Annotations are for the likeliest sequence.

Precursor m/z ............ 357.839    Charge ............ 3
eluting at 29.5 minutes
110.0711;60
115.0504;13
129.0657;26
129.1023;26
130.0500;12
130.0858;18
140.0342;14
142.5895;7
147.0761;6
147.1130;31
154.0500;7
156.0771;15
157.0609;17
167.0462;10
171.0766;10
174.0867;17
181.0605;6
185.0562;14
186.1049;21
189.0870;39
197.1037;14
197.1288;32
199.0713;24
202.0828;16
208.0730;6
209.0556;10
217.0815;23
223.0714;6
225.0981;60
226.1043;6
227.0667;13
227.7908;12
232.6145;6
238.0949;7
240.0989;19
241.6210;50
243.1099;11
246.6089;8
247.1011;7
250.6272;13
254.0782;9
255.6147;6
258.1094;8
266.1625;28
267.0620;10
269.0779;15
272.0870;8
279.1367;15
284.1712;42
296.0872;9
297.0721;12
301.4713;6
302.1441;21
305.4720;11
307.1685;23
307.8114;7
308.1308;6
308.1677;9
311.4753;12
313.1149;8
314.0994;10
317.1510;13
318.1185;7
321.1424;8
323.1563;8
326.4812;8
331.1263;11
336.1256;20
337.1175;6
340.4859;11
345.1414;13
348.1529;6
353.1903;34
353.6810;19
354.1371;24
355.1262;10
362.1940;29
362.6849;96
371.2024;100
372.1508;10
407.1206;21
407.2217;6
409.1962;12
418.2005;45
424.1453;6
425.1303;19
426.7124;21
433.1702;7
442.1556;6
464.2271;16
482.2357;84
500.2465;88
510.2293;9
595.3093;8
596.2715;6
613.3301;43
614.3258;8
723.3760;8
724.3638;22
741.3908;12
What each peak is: 147.1130 (y1), 284.1712 (y2), 142.5895 (y2^2+), 371.2024 (y3), 186.1049 (y3^2+), 500.2465 (y4), 250.6272 (y4^2+), 613.3301 (y5), 307.1685 (y5^2+), 741.3908 (y6), 202.0828 (b2), 331.1263 (b3), 129.1023 (y1-18), 130.0858 (y1-17), 266.1625 (y2-18), 353.1903 (y3-18), 482.2357 (y4-18), 241.6210 (y4-18^2+), 723.3760 (y6-18), 724.3638 (y6-17), 362.1940 (y6-18^2+), 362.6849 (y6-17^2+), 426.7124 (y7-18^2+), 185.0562 (b2-17), 313.1149 (b3-18), 314.0994 (b3-17), 442.1556 (b4-17), 174.0867 (a2), 189.0870 (int SE-28), 197.1037 (int SH-28), 199.0713 (int SE-18), 217.0815 (int SE), 225.0981 (int SH), 240.0989 (int EQ-18), 258.1094 (int EQ), 345.1414 (int SEQ), 110.0711 (imm. H)
Likeliest peptide: NSEQIESHK
Estimated probability: 99%
Source protein: Leucine-rich repeat flightless-interacting protein 1 (Lrrfip1, Q3UZ39)
Protein positions: 328-336
Precursor neutral mass: 1070.495 Da
Order taken from the database: N1-S2

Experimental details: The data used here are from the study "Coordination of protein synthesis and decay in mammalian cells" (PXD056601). Sample species: Mus musculus. The proteins had been digested by trypsin. Tandem mass spectra were obtained on Orbitrap Exploris 480 by means of HCD fragmentation.